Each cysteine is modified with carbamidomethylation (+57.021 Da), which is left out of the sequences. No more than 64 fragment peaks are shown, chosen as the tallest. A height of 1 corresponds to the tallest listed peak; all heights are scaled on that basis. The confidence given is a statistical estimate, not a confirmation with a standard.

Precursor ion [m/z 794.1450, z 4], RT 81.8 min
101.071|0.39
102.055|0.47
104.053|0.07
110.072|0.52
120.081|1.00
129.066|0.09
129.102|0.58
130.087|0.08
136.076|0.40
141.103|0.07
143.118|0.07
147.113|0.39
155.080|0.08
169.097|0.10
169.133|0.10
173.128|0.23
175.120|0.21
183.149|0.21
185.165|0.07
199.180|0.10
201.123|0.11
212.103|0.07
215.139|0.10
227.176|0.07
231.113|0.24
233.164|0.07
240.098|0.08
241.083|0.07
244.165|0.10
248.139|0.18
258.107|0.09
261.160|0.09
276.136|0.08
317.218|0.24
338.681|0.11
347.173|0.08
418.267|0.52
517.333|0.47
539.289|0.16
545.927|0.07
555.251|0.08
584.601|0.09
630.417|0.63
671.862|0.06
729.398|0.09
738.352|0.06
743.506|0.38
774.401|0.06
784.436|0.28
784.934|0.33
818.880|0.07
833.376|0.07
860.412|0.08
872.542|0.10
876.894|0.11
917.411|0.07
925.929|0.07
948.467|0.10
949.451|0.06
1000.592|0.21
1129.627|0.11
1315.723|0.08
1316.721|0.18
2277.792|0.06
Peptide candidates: {"KQFAPIHAEAPEFMEMSVEQEILVTGIK at M+1": 0.45, "KQ(+0.98)FAPIHAEAPEFMEMSVEQEILVTGIK": 0.40}
A deamidated peptide is hard to tell from a heavier isotope of the unmodified one.
Observed mass: 3172.551 Da (M+1 peak)
Explained peaks, assuming the first:
* 147.113 = y1+
* 317.218 = y3+
* 418.267 = y4+
* 517.333 = y5+
* 630.417 = y6+
* 743.506 = y7+
* 872.542 = y8+
* 1000.592 = y9+
* 1129.627 = y10+
* 1315.723 = y12+
* 129.102 = y1-H2O+
* 130.087 = y1-NH3+
* 201.123 = y4-NH3++
* 120.081 = b2-H2O++
* 141.103 = internal AP-CO
* 169.097 = internal AP
* 199.180 = internal IL-CO
* 227.176 = internal IL
* 240.098 = internal EQ-H2O
* 248.139 = internal QF-CO
* 258.107 = internal EQ
* 276.136 = internal QF
* 101.071 = immonium Q
* 102.055 = immonium E
* 104.053 = immonium M
* 110.072 = immonium H
* 1316.721 = y12+ 13C

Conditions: The sample was sourced from Homo sapiens. Sample details: material: colon tissue; method: LC-MS/MS, Q Exactive HF. Which fragmentation method? HCD.